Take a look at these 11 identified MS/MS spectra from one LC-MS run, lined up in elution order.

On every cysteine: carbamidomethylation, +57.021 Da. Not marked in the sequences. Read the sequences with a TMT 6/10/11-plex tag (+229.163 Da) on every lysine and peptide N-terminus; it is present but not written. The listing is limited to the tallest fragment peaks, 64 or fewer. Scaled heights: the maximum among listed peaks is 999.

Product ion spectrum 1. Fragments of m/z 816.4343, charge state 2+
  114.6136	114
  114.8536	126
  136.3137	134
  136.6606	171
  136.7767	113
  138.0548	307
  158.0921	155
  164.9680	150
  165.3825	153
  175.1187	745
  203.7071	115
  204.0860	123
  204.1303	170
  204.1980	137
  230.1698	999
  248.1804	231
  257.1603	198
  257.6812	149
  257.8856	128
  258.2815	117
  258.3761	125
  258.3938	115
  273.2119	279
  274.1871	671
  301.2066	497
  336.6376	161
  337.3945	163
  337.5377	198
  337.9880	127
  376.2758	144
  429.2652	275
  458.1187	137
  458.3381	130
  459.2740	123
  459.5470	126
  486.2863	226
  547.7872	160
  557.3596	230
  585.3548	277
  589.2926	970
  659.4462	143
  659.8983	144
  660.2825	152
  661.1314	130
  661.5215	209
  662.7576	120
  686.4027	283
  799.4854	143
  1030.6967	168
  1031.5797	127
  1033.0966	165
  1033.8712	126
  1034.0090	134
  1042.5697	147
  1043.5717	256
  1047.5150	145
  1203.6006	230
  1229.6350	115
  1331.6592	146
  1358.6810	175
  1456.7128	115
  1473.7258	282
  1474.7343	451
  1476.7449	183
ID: AQGVTLQDGEEVR isolated at M+1 95%
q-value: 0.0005
Order not shown by the fragments: Q7-D8, G9-E11
Marked peaks: 175.12: y1, 274.19: y2, 589.29: y5, 301.21: b1, 429.27: b2, 486.29: b3, 585.35: b4, 686.40: b5, 799.49: b6, 1042.57: b8, 158.09: y1-NH3, 257.16: y2-NH3, 273.21: a1, 557.36: a4, 230.17: whole tag, 1043.57: b8 isotope

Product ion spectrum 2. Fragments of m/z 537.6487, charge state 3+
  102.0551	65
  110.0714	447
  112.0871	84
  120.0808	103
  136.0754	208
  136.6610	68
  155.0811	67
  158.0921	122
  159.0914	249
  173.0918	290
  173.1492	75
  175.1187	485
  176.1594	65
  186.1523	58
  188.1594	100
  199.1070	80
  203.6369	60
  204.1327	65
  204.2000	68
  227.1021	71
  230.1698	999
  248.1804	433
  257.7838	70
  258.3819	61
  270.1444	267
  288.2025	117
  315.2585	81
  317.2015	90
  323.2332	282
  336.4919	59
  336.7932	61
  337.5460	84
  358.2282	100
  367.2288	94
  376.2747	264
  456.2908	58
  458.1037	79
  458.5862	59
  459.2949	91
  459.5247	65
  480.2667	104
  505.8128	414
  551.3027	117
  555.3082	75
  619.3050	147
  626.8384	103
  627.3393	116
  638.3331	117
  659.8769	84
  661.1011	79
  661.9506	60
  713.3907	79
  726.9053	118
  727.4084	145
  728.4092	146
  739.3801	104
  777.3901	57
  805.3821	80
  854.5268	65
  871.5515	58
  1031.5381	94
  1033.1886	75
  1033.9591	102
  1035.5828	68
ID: SYASTPELRK isolated at M+1 99%
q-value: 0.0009
Order not shown by the fragments: P6-E7, L8-R9
Marked peaks: 376.27: y1, 323.23: y3++, 871.55: y5, 317.20: b1, 480.27: b2, 551.30: b3, 638.33: b4, 739.38: b5, 854.53: y5-NH3, 102.06: E immonium, 112.09: R-NH3 immonium, 136.08: Y immonium, 230.17: whole tag

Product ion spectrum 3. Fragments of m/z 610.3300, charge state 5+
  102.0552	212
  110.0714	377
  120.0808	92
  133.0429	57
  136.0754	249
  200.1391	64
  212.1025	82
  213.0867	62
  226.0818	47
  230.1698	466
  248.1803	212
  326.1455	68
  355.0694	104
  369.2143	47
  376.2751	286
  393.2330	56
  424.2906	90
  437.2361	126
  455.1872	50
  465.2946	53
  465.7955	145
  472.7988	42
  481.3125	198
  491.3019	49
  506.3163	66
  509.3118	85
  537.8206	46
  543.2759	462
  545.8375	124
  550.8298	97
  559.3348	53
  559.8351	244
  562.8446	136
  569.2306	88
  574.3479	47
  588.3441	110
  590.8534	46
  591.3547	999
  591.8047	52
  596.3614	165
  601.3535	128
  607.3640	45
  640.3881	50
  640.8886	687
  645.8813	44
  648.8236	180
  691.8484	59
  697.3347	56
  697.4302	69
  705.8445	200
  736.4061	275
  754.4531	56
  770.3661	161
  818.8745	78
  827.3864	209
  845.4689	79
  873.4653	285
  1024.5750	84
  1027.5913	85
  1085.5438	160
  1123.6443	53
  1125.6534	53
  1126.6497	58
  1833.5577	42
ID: YLTEHPDPNNENIVGYNNKK isolated at M+1 99%
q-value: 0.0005
Order not shown by the fragments: P6-D7, N18-K19
Marked peaks: 376.28: y1, 424.29: y3++, 481.31: y4++, 562.84: y5++, 591.35: y6++, 640.89: y7++, 697.43: y8++, 465.29: y8+++, 754.45: y9++, 393.23: b1, 506.32: b2, 607.36: b3, 736.41: b4, 873.47: b5, 437.24: b5++, 1085.54: b7, 543.28: b7++, 591.80: b8++, 648.82: b9++, 705.84: b10++, 770.37: b11++, 827.39: b12++, 472.80: y4-NH3++, 697.33: b10-NH3++, 818.87: b12-NH3++, 845.47: a5, 212.10: int. PN, 213.09: int. PD, 326.15: int. PNN, 455.19: int. PNNE, 569.23: int. PNNEN, 102.06: E immonium, 110.07: H immonium, 136.08: Y immonium, 230.17: whole tag

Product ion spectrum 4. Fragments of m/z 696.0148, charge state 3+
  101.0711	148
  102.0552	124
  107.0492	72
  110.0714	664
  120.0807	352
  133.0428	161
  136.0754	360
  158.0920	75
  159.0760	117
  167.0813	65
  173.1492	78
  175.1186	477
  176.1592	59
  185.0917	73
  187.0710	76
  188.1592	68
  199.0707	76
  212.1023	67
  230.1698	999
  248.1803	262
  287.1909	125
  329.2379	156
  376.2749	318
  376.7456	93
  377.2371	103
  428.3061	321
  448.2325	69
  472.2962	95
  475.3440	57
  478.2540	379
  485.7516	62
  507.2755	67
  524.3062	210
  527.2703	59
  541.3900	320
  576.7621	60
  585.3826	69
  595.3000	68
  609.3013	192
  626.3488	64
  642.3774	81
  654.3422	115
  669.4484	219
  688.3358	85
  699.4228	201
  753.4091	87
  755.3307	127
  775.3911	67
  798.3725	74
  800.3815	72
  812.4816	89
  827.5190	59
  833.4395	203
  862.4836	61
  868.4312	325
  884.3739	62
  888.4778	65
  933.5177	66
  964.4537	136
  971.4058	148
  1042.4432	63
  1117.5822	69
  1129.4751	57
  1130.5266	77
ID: VVLQTGESASECFCLR isolated at M+1 99%
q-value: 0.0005
Order not shown by the fragments: T5-G6, C14-L15
Marked peaks: 175.12: y1, 448.23: y3, 595.30: y4, 755.33: y5, 884.37: y6, 971.41: y7, 1042.44: y8, 1129.48: y9, 329.24: b1, 428.31: b2, 541.39: b3, 669.45: b4, 827.52: b6, 158.09: y1-NH3, 101.07: Q immonium, 102.06: E immonium, 120.08: F immonium, 133.04: C(cam) immonium, 230.17: whole tag

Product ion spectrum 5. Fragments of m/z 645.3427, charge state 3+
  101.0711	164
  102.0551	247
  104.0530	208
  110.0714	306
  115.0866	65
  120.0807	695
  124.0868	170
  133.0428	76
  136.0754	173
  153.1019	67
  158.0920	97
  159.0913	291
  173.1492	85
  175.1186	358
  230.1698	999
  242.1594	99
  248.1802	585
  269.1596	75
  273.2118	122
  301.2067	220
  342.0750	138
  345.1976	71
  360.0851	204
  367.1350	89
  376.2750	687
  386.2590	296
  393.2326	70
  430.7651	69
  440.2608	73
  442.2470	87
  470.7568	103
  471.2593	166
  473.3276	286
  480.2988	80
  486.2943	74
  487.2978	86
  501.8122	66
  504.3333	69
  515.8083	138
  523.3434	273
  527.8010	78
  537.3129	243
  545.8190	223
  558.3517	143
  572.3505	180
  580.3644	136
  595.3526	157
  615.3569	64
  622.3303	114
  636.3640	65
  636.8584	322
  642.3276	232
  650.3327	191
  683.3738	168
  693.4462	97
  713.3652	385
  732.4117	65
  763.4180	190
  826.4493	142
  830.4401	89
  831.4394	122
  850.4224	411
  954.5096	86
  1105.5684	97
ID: DPAEALQLPM(+15.99)GYVQR isolated at M+1 90%; DPAEALQLP(+15.99)MGYVQR isolated at M+1 10%
These differ only in where the modification sits.
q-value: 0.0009
Order not shown by the fragments: A3-E4, L8-M10, G11-Q14
Marked peaks, taking the likeliest candidate: 175.12: y1, 622.33: y5, 345.20: b1, 442.25: b2, 642.33: b4, 713.37: b5, 826.45: b6, 954.51: b7, 158.09: y1-NH3, 101.07: Q immonium, 102.06: E immonium, 104.05: M immonium, 136.08: Y immonium, 230.17: whole tag

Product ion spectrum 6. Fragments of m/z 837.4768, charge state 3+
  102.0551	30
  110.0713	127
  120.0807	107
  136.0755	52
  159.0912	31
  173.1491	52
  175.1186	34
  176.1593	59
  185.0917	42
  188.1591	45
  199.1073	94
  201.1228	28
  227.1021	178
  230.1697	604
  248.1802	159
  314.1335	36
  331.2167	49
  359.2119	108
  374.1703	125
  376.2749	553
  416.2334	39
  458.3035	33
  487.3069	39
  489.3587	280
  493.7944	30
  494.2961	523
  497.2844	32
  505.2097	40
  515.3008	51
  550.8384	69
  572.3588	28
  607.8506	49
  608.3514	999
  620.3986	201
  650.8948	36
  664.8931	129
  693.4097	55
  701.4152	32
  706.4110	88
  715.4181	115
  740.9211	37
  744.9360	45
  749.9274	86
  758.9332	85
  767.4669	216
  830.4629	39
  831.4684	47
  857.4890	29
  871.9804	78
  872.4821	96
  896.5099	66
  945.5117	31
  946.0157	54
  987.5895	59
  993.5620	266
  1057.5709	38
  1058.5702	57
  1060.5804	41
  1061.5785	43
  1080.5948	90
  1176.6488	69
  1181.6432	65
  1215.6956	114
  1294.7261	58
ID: EGVKDIDITSPEFMIK isolated at M+1 99%
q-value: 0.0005
Order not shown by the fragments: K4-D5
Marked peaks: 376.27: y1, 489.36: y2, 620.40: y3, 767.47: y4, 896.51: y5, 993.56: y6, 497.28: y6++, 1080.59: y7, 1181.64: y8, 1294.73: y9, 359.21: b1, 416.23: b2, 515.30: b3, 987.59: b5, 494.30: b5++, 550.84: b6++, 1215.70: b7, 608.35: b7++, 664.89: b8++, 715.42: b9++, 758.93: b10++, 871.98: b12++, 945.51: b13++, 706.41: b9-H2O++, 749.93: b10-H2O++, 1058.57: b15-H2O++, 331.22: a1, 487.31: a3, 831.47: precursor-NH3+++, 185.09: int. SP, 199.11: int. PE-CO, 227.10: int. PE, 314.13: int. SPE, 374.17: int. PEF, 505.21: int. PEFM, 572.36: int. VKD, 102.06: E immonium, 120.08: F immonium, 230.17: whole tag, 872.48: b12++ isotope, 946.02: b13++ isotope

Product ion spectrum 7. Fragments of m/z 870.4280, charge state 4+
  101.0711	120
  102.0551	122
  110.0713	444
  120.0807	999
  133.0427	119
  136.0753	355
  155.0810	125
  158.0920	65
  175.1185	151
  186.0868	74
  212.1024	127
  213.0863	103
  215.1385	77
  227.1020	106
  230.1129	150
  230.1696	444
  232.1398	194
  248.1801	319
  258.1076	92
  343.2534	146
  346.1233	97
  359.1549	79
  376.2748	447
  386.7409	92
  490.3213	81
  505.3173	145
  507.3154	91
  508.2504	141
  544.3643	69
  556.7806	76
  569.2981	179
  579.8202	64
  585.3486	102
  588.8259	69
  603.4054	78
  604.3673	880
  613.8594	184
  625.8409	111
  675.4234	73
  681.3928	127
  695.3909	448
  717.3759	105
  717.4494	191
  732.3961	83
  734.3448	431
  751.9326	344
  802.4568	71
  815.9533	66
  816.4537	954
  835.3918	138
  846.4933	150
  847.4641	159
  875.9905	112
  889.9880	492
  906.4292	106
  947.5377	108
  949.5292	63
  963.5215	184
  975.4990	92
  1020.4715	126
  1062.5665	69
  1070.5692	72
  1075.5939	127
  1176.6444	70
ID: LEKPNEGYLEFFVDCSANATPEFEGR isolated at M+1 98%
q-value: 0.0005
Order not shown by the fragments: E2-E6, V13-D14, C15-A17, P21-E22, F23-E24
Marked peaks: 175.12: y1, 232.14: y2, 508.25: y4, 734.34: y6, 835.39: y7, 906.43: y8, 1020.47: y9, 343.25: b1, 585.35: b6++, 613.86: b7++, 695.39: b8++, 751.93: b9++, 816.45: b10++, 889.99: b11++, 963.52: b12++, 1070.57: b14++, 158.09: y1-NH3, 186.09: int. AN, 212.10: int. PN, 227.10: int. PE, 102.06: E immonium, 120.08: F immonium, 133.04: C(cam) immonium, 136.08: Y immonium, 230.17: whole tag

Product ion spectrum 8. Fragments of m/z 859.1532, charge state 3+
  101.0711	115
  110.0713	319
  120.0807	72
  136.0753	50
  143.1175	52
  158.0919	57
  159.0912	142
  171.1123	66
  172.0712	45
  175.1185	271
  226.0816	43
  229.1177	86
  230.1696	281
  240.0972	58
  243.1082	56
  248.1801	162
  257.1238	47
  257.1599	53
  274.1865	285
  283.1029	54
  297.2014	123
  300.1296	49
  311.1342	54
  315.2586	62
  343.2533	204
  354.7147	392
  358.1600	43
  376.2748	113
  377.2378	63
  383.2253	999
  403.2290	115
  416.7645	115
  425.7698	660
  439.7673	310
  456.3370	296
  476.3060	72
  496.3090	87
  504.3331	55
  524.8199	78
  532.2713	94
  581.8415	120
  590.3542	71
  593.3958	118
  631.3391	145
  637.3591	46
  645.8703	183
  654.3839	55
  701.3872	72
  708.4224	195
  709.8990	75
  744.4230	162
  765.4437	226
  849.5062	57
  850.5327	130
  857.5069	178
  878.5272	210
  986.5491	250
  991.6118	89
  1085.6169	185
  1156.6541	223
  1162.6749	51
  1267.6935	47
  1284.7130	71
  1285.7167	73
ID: LIHDGILGNQQAVELLVEEVR isolated at M+1 99%
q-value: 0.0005
Order not shown by the fragments: none
Marked peaks: 175.12: y1, 274.19: y2, 403.23: y3, 532.27: y4, 631.34: y5, 744.42: y6, 857.51: y7, 986.55: y8, 1085.62: y9, 1156.65: y10, 1284.71: y11, 343.25: b1, 456.34: b2, 593.40: b3, 297.20: b3++, 708.42: b4, 354.71: b4++, 765.44: b5, 383.23: b5++, 878.53: b6, 439.77: b6++, 991.61: b7, 496.31: b7++, 524.82: b8++, 1162.67: b9, 581.84: b9++, 645.87: b10++, 709.90: b11++, 158.09: y1-NH3, 257.16: y2-NH3, 1267.69: y11-NH3, 637.36: b10-NH3++, 701.39: b11-NH3++, 315.26: a1, 850.53: a6, 143.12: int. GI-CO, 171.11: int. GI, 172.07: int. GN, 229.12: int. VE, 243.11: int. NQ, 257.12: int. QQ, 300.13: int. GNQ, 358.16: int. VEE, 101.07: Q immonium, 110.07: H immonium, 230.17: whole tag, 1285.72: y11 isotope

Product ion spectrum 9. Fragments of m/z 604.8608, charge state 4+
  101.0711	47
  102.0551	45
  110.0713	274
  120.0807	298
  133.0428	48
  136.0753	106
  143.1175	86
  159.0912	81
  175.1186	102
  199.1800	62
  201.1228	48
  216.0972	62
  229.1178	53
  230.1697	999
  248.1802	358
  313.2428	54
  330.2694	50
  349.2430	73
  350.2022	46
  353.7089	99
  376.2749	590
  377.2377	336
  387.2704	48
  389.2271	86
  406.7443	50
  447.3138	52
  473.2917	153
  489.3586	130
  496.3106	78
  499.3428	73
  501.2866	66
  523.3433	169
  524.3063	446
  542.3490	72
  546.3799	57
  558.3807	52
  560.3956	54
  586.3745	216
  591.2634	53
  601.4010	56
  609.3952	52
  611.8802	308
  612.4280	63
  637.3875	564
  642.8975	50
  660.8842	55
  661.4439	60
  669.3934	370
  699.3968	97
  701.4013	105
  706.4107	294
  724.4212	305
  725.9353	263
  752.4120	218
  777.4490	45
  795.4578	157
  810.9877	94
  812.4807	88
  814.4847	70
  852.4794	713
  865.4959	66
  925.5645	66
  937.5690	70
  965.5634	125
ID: FFLSAGLIDKIDNFK isolated at M+1 99%
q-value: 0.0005
Order not shown by the fragments: D12-N13
Marked peaks: 376.27: y1, 523.34: y2, 752.41: y4, 865.50: y5, 611.88: y6++, 669.39: y7++, 725.94: y8++, 810.99: y10++, 377.24: b1, 524.31: b2, 637.39: b3, 724.42: b4, 795.46: b5, 852.48: b6, 965.56: b7, 660.88: y7-NH3++, 706.41: b4-H2O, 777.45: b5-H2O, 349.24: a1, 496.31: a2, 609.40: a3, 937.57: a7, 201.12: int. LS, 216.10: int. SAG, 229.12: int. ID, 473.29: int. DK, 586.37: int. IDK, 701.40: int. DKID, 120.08: F immonium, 230.17: whole tag

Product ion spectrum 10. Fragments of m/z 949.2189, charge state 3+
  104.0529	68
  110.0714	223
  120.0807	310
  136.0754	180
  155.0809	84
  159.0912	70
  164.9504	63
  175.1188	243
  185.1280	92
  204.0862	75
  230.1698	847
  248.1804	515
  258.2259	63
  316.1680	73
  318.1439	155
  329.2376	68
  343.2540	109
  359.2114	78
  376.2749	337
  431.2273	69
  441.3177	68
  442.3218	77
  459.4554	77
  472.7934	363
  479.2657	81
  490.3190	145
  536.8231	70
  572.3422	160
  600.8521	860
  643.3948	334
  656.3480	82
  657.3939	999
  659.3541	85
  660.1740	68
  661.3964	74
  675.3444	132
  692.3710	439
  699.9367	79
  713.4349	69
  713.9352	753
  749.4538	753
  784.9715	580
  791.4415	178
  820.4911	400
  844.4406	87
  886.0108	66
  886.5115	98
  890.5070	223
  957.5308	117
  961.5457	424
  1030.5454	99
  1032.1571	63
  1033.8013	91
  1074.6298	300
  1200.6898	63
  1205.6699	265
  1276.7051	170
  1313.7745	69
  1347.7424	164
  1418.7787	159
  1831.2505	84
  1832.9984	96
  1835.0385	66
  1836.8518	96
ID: ELKDAGAGLLAAAMIAVVPGYISR isolated at M+1 99%
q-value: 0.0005
Order not shown by the fragments: L2-D4, A5-G6, P19-S23
Marked peaks: 175.12: y1, 692.37: y6, 791.44: y7, 890.51: y8, 961.55: y9, 1074.63: y10, 1205.67: y11, 1276.71: y12, 1347.74: y13, 1418.78: y14, 359.21: b1, 472.79: b4++, 536.82: b6++, 572.34: b7++, 1200.69: b8, 600.85: b8++, 1313.77: b9, 657.39: b9++, 713.94: b10++, 749.45: b11++, 784.97: b12++, 820.49: b13++, 886.01: b14++, 675.34: y6-NH3, 155.08: int. PG, 185.13: int. LA, 316.17: int. AMI, 318.14: int. PGY, 431.23: int. PGYI, 104.05: M immonium, 136.08: Y immonium, 230.17: whole tag, 886.51: b14++ isotope

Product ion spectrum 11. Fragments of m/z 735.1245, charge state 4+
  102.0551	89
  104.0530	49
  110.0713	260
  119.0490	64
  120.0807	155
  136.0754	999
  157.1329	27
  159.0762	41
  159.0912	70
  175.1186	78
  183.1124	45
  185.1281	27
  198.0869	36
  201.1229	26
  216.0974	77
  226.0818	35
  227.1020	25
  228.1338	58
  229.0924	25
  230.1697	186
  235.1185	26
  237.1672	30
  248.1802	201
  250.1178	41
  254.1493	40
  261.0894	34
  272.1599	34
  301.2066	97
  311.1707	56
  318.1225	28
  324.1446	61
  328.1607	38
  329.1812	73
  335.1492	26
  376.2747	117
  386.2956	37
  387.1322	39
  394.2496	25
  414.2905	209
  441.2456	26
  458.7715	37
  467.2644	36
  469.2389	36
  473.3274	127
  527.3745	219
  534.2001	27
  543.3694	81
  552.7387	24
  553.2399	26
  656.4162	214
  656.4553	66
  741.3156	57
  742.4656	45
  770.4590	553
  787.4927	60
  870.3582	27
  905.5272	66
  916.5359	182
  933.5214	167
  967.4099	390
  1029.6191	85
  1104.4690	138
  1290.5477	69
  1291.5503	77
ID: AILENYISALNTLWHPECFVCR isolated at M+2 95%
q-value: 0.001
Order not shown by the fragments: I7-L13, C18-V20
Marked peaks: 175.12: y1, 335.15: y2, 741.32: y5, 870.36: y6, 967.41: y7, 1104.47: y8, 552.74: y8++, 1290.55: y9, 301.21: b1, 414.29: b2, 527.37: b3, 656.42: b4, 770.46: b5, 933.52: b6, 318.12: y2-NH3, 386.30: a2, 742.47: a5, 905.53: a6, 157.13: int. AL-CO, 159.08: int. SA, 183.11: int. IS-H2O, 185.13: int. AL, 198.09: int. NT-H2O, 201.12: int. IS, 216.10: int. NT, 227.10: int. PE, 228.13: int. LN, 235.12: int. HP, 254.15: int. ISA-H2O, 272.16: int. ISA, 311.17: int. LNT-H2O, 324.14: int. WH, 329.18: int. LNT, 387.13: int. PEC, 534.20: int. PECF, 102.06: E immonium, 110.07: H immonium, 120.08: F immonium, 136.08: Y immonium, 159.09: W immonium, 230.17: whole tag, 553.24: y8++ isotope, 1291.55: y9 isotope

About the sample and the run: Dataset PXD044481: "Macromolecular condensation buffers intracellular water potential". Taxon: Mus musculus. The sample: material: primary lung fibroblasts; tmt channels: control, hypoosmotic, hyperosmotic, low temperature, high temperature (duplicates) mixed in one run. Proteolytic enzyme: trypsin. Instrument: Q Exactive, HCD.